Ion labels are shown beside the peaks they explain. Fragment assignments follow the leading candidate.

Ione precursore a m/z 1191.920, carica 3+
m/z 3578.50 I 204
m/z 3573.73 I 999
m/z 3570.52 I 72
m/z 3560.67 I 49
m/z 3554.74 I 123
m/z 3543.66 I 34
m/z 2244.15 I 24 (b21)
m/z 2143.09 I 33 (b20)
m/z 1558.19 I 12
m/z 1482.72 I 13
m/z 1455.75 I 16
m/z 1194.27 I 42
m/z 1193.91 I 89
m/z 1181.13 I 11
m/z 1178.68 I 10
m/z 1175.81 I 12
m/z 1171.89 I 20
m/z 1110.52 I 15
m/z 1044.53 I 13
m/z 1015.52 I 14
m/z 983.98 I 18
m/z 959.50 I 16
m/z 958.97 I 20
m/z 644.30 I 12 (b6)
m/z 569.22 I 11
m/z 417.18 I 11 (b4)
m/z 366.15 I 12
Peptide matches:
#1 AVDMINNYPQEGSASILILLTDGDPTTGETNPVK [low, 60%]
Measured neutral mass: 3572.738 Da

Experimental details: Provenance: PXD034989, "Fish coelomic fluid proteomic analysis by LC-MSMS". Digestion enzyme: trypsin. Measured on timsTOF Pro.